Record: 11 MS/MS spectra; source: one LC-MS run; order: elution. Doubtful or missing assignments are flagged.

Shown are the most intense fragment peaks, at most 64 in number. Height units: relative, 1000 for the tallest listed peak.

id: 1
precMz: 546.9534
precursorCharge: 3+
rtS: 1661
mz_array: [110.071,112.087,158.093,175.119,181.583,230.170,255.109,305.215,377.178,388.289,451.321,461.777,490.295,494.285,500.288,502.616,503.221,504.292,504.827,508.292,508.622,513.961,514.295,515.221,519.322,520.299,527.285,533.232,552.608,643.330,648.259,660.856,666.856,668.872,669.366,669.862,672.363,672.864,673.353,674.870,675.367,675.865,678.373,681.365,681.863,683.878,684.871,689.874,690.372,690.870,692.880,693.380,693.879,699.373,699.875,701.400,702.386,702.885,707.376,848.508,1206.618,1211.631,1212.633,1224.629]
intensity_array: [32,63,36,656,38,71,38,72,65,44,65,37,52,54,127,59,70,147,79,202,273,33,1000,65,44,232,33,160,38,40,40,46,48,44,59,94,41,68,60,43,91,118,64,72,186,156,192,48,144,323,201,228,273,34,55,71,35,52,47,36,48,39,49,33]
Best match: [+304.2071]-K[+304.2071]RDSS[+79.9663]SDR
Confidence: 0.65
Other contenders: [+304.2071]-K[+304.2071]RDS[+79.9663]SSDR - 0.30
Positional isomers that this scan does not fully resolve.
Peaks accounted for, assuming the first: 514.295 precursor-H3PO4+++; 175.119 y1; 533.232 y5-H3PO4; 683.878 b7-H3PO4++; 675.865 b6++ isotope; 675.367 b6++; 504.827 b3++; 305.215 whole tag; 377.178 y3; 112.087 imm R-NH3; 666.856 b6-NH3++; 648.259 y6-H3PO4; 158.093 y1-NH3

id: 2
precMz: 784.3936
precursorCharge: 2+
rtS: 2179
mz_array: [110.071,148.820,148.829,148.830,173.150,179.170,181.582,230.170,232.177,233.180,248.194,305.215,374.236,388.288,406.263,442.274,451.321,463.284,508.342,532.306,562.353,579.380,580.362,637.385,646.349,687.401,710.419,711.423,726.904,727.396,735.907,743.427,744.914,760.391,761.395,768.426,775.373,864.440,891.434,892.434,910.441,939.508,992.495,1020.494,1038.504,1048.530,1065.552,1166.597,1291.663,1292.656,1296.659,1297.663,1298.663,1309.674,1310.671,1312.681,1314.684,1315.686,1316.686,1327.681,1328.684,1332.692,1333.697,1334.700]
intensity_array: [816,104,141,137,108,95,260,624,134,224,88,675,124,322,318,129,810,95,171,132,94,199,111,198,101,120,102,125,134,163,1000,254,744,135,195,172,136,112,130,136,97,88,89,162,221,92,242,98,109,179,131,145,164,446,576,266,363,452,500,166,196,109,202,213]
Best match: [+304.2071]-TGS[+79.9663]NNMQK[+304.2071]
Confidence: 0.90
Other contenders: none close
Modifications: a TMTpro tag on the N-terminus, phosphorylation on S3 and a TMTpro tag on K8
Order not shown by the fragments: S3-N5
Peaks accounted for: 451.321 y1; 305.215 whole tag; 406.263 b1; 579.380 y2; 892.434 b6-H3PO4 isotope; 760.391 b5-H3PO4; 532.306 b3-H3PO4; 891.434 b6-H3PO4; 710.419 y3; 646.349 b4-H3PO4; 463.284 b2; 562.353 y2-NH3

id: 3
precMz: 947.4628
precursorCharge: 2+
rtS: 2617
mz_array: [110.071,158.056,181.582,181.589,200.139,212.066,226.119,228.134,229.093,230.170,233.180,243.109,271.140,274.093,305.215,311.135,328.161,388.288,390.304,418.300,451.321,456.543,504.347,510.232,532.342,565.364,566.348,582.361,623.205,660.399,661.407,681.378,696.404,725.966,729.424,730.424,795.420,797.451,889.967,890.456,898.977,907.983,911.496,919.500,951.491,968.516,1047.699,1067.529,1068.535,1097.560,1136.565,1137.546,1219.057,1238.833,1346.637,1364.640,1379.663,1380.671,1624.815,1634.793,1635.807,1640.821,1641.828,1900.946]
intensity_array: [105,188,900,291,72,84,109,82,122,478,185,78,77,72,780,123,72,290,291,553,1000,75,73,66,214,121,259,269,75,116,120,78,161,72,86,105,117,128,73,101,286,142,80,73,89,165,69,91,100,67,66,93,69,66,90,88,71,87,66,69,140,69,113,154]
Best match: [+304.2071]-INQS[+79.9663]GNTNDDK[+304.2071]
Confidence: 0.98
Other contenders: none close
Modifications: a TMTpro tag on the N-terminus, phosphorylation on S4 and a TMTpro tag on K11
Order not shown by the fragments: G5-T7
Peaks accounted for: 451.321 y1; 305.215 whole tag; 418.300 b1; 390.304 a1; 566.348 y2; 532.342 b2; 795.420 y4; 660.399 b3; 1068.535 y7 isotope; 1067.529 y7; 729.424 b4-H3PO4; 681.378 y3; 504.347 a2

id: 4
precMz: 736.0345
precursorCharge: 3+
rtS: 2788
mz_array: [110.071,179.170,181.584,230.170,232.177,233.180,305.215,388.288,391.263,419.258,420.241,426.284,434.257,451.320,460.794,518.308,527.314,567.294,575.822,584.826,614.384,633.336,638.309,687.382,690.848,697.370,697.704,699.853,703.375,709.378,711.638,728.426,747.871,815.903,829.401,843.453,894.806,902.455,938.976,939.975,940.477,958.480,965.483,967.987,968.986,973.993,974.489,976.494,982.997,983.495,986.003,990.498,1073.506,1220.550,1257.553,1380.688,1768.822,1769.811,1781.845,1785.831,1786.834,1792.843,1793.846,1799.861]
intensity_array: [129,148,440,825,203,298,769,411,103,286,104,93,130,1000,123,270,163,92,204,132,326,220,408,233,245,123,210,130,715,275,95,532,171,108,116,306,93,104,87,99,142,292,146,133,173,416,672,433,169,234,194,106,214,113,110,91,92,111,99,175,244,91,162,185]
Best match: [+304.2071]-NK[+304.2071]S[+79.9663]DDDDNYK[+304.2071]
Confidence: 0.99
Other contenders: none close
Modifications: a TMTpro tag on the N-terminus, a TMTpro tag on K2, phosphorylation on S3 and a TMTpro tag on K10
Order not shown by the fragments: S3-D4
Peaks accounted for: 451.320 y1; 305.215 whole tag; 703.375 precursor-H3PO4+++; 728.426 y3; 614.384 y2; 843.453 y4; 958.480 y5; 419.258 b1; 518.308 b4-H3PO4++; 690.848 b7-H3PO4++; 633.336 b6-H3PO4++; 1073.506 y6; 575.822 b5-H3PO4++; 747.871 b8-H3PO4++; 940.477 y5-H2O; 460.794 b3-H3PO4++; 829.401 b9-H3PO4++; 1769.811 y9-H2O; 1257.553 y8-H3PO4; 391.263 a1; 426.284 b2++; 567.294 b4++; 1380.688 b7-H3PO4

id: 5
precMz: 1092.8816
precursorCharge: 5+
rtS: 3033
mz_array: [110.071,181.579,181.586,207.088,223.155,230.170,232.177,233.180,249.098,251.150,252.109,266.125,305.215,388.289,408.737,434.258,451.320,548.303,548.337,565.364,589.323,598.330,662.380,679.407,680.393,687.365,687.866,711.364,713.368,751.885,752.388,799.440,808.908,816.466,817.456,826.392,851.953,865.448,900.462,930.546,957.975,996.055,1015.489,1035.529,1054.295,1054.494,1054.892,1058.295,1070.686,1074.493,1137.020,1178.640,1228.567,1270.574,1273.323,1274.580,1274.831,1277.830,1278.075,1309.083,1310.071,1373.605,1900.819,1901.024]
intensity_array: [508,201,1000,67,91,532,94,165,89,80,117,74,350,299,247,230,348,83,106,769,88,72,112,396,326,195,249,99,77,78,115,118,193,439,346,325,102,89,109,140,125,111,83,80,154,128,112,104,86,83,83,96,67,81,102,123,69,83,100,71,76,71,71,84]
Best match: [+304.2071]-ENYDK[+304.2071]DENIS[+79.9663]DDENNDDQHNNS[+79.9663]DK[+304.2071]DDDQHIHNNK[+304.2071]
Confidence: 0.90
Other contenders: none close
Modifications: a TMTpro tag on the N-terminus, a TMTpro tag on K5, phosphorylation on S10, phosphorylation on S22, a TMTpro tag on K24 and a TMTpro tag on K34
Order not shown by the fragments: K5-D6, S10-I30
Peaks accounted for: 565.364 y2; 110.071 imm H; 816.466 y4; 679.407 y3; 305.215 whole tag; 451.320 y1; 826.392 b4; 687.866 b6++ isotope; 408.737 y4++; 434.258 b1; 687.365 b6++; 808.908 b8++; 799.440 y4-NH3; 752.388 b7++ isotope; 662.380 y3-NH3; 548.337 y2-NH3; 711.364 b3; 865.448 b9++; 589.323 y7-NH3++; 548.303 b2; 1035.529 y12-NH3++; 751.885 b7++

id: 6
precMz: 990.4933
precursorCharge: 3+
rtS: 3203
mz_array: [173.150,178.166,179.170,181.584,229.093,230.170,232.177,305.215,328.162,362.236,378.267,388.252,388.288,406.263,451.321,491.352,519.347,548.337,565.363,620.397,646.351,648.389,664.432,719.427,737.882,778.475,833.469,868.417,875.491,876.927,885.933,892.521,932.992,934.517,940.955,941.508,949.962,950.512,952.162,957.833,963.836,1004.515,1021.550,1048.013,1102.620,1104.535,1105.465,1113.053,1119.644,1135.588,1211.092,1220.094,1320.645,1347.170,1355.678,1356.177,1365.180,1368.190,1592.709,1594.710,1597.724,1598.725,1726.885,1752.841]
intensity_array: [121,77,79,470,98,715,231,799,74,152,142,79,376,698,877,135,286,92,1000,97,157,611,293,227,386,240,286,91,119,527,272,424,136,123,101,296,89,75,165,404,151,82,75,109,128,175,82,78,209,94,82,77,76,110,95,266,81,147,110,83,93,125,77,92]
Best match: [+304.2071]-TIEANTSNRNS[+79.9663]YDQVNNVNK[+304.2071]
Confidence: 0.99
Other contenders: none close
Modifications: a TMTpro tag on the N-terminus, phosphorylation on S11 and a TMTpro tag on K20
Order not shown by the fragments: N10-D13, Q14-V15
Peaks accounted for: 565.363 y2; 451.321 y1; 305.215 whole tag; 406.263 b1; 648.389 b3; 876.927 b13-H3PO4++; 892.521 y5; 957.833 precursor-H3PO4+++; 737.882 b11-H3PO4++; 664.432 y3; 519.347 b2; 833.469 b5; 778.475 y4; 719.427 b4; 1119.644 y7; 1104.535 b17-H3PO4++; 646.351 b9++; 378.267 a1; 491.352 a2; 1102.620 y7-NH3; 934.517 b6; 875.491 y5-NH3; 940.955 b14-H3PO4++; 229.093 int NN; 620.397 a3; 1135.588 b8; 548.337 y2-NH3; 1752.841 b13-H3PO4; 1211.092 b19-H3PO4++; 1004.515 b7-NH3; 1021.550 b7; 328.162 int VNN

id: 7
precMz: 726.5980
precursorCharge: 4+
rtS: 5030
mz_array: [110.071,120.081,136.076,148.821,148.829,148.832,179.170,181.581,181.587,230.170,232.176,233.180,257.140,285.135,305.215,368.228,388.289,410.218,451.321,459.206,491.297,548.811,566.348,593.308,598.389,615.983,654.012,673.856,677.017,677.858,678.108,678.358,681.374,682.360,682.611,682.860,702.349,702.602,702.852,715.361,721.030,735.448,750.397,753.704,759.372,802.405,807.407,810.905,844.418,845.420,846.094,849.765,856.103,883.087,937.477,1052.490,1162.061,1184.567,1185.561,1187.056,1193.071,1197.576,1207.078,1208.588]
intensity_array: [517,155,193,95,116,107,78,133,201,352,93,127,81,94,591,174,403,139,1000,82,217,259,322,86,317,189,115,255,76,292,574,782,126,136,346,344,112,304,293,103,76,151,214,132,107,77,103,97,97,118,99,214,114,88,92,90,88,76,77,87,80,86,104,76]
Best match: [+304.2071]-K[+304.2071]EDDYSLC[+57.0215]RS[+79.9663]IS[+79.9663]DDK[+304.2071]
Confidence: 0.85
Other contenders: [+304.2071]-K[+304.2071]EDDYS[+79.9663]LC[+57.0215]RSIS[+79.9663]DDK[+304.2071] - 0.05; [+304.2071]-K[+304.2071]EDDY[+79.9663]SLC[+57.0215]RSIS[+79.9663]DDK[+304.2071] - 0.05
Positional isomers that this scan does not fully resolve.
Modifications: a TMTpro tag on the N-terminus, a TMTpro tag on K1, carbamidomethylation on C8, phosphorylation on S10, phosphorylation on S12 and a TMTpro tag on K15
Order not shown by the fragments: K1-D3, Y5-S6, L7-S12
Peaks accounted for, assuming the first: 451.321 y1; 305.215 whole tag; 566.348 y2; 548.811 b4++; 673.856 b6++; 491.297 b3++; 750.397 y4-H3PO4; 136.076 imm Y; 681.374 y3

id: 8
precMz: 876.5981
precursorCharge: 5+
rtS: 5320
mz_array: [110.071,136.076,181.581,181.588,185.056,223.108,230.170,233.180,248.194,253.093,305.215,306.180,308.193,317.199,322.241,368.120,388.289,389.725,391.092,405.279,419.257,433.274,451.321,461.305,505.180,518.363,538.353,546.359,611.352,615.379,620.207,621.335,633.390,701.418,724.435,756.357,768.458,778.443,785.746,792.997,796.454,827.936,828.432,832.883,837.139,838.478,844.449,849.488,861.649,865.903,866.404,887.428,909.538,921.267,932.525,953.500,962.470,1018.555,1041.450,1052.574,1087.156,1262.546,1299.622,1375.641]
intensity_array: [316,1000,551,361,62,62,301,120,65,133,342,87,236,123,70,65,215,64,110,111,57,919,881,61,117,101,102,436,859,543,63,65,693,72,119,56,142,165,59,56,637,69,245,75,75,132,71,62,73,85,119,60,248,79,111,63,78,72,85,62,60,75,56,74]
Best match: [+304.2071]-QISYLC[+57.0215]DDYDHDHDHDVK[+304.2071]S[+79.9663]NIS[+79.9663]DNLC[+57.0215]K[+304.2071]
Confidence: 0.80
Other contenders: [+304.2071]-QISYLC[+57.0215]DDY[+79.9663]DHDHDHDVK[+304.2071]SNIS[+79.9663]DNLC[+57.0215]K[+304.2071] - 0.10; [+304.2071]-QISYLC[+57.0215]DDY[+79.9663]DHDHDHDVK[+304.2071]S[+79.9663]NISDNLC[+57.0215]K[+304.2071] - 0.05
Positional isomers that this scan does not fully resolve.
Peaks accounted for, assuming the first: 136.076 imm Y; 433.274 b1; 451.321 y1; 611.352 y2; 633.390 b3; 796.454 b4; 615.379 b3-H2O; 546.359 b2; 305.215 whole tag; 110.071 imm H; 909.538 b5; 778.443 b4-H2O; 768.458 a4; 253.093 int DH; 838.478 y4; 724.435 y3; 505.180 int DHDH; 405.279 a1; 391.092 int C[+57.0215]DD; 518.363 a2; 306.180 y2++; 1041.450 b14++; 368.120 int DHD; 953.500 y5; 1087.156 b21+++; 1299.622 b8

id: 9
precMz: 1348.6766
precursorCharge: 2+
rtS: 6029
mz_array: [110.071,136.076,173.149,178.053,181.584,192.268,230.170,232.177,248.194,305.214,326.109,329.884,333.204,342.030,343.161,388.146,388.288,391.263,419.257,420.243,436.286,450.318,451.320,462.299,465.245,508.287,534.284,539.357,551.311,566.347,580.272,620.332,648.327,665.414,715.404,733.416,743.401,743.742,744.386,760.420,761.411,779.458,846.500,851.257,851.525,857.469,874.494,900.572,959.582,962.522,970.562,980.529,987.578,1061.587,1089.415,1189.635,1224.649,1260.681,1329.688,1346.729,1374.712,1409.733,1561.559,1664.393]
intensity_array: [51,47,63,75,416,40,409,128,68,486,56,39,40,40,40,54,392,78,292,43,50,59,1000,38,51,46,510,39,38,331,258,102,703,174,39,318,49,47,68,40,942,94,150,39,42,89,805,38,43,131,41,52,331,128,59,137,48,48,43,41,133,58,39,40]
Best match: [+304.2071]-NDNLIISDANYVS[+79.9663]NNVDK[+304.2071]
Confidence: 0.99
Other contenders: none close
Modifications: a TMTpro tag on the N-terminus, phosphorylation on S13 and a TMTpro tag on K18
Order not shown by the fragments: S7-D8, Y11-N14
Peaks accounted for: 451.320 y1; 761.411 b4; 874.494 b5; 648.327 b3; 534.284 b2; 305.214 whole tag; 566.347 y2; 987.578 b6; 733.416 a4; 419.257 b1; 665.414 y3; 846.500 a5; 1189.635 b8; 1374.712 b10; 962.522 y6-H3PO4; 1061.587 y7-H3PO4; 620.332 a3; 779.458 y4; 857.469 b5-NH3; 391.263 a1; 744.386 b4-NH3; 1409.733 y10-H3PO4; 388.146 int SDAN; 743.401 b4-H2O; 1260.681 b9; 1224.649 y8-H3PO4; 136.076 imm Y; 959.582 a6; 1346.729 a10; 343.161 int DNL

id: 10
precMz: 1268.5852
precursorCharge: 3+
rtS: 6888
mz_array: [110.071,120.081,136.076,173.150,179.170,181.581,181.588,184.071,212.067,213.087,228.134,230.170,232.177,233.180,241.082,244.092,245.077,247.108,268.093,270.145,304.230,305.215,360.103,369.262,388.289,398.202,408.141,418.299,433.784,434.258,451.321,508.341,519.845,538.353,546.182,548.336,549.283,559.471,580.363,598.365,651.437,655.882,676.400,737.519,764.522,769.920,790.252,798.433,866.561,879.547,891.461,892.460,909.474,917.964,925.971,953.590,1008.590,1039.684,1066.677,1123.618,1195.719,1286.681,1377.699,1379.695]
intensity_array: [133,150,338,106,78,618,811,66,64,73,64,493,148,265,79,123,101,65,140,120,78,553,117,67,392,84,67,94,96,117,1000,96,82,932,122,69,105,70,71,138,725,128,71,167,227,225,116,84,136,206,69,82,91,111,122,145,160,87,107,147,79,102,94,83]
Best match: [+304.2071]-K[+304.2071]ESLENNDGADS[+79.9663]IC[+57.0215]S[+79.9663]EYDEDILSK[+304.2071]
Confidence: 0.98
Other contenders: none close
Modifications: a TMTpro tag on the N-terminus, a TMTpro tag on K1, phosphorylation on S12, carbamidomethylation on C14, phosphorylation on S15 and a TMTpro tag on K24
Order not shown by the fragments: N6-D8, A10-D11, S12-E16
Peaks accounted for: 451.321 y1; 538.353 y2; 651.437 y3; 305.215 whole tag; 136.076 imm Y; 764.522 y4; 769.920 b8++; 879.547 y5; 737.519 b1; 1008.590 y6; 1123.618 y7; 953.590 b3; 598.365 b5++; 866.561 b2; 244.092 int EN; 925.971 b12-H3PO4++; 360.103 int DED; 1066.677 b4; 1286.681 y8; 245.077 int DE; 433.784 b2++; 798.433 b9++; 1195.719 b5; 891.461 b11++; 408.141 int EYD; 369.262 b1++

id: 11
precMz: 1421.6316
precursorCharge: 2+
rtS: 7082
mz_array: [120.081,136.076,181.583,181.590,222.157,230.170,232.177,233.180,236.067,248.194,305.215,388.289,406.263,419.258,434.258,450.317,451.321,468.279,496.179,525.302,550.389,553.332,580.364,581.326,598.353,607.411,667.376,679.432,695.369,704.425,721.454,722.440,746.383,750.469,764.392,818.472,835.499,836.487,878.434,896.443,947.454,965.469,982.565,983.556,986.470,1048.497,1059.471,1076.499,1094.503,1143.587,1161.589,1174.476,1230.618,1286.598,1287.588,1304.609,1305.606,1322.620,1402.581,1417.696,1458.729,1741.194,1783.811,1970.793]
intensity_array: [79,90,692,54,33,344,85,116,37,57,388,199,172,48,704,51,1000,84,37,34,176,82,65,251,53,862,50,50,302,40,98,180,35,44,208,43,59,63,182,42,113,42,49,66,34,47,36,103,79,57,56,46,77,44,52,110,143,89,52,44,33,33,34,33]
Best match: [+304.2071]-EFNSNS[+79.9663]EIDIS[+79.9663]C[+57.0215]FNNGVK[+304.2071]
Confidence: 0.80
Other contenders: [+304.2071]-EFNS[+79.9663]NSEIDIS[+79.9663]C[+57.0215]FNNGVK[+304.2071] - 0.15
Positional isomers that this scan does not fully resolve.
Peaks accounted for, assuming the first: 451.321 y1; 607.411 y3; 434.258 b1; 305.215 whole tag; 695.369 b3; 581.326 b2; 764.392 b4-H2O; 878.434 b5-H2O; 550.389 y2; 406.263 a1; 721.454 y4; 1322.620 b9-H3PO4; 553.332 a2; 120.081 imm F; 1094.503 b7-H3PO4; 835.499 y5; 1402.581 b9-H2O; 667.376 a3; 982.565 y6; 1174.476 b7-H2O; 818.472 y5-NH3; 896.443 b5; 965.469 b6-H3PO4; 704.425 y4-NH3

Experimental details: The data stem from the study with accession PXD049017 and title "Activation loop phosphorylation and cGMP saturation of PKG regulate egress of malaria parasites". Sample from Plasmodium falciparum 3D7. Sample conditions: strain: 3D7; material: schizonts; treatment: compound 2 for 2 h then washout for 15 min; extract: phosphopeptides (SMOAC TiO2 and Fe-NTA), high pH reversed-phase fraction; tmt mix: PKG-GFP control, pkg T695A and pkg T695E lines (rapamycin treated), 3 biological x 2 technical replicates; fraction: 4. The peptides result from digestion with trypsin. Instrument: Orbitrap Eclipse, HCD.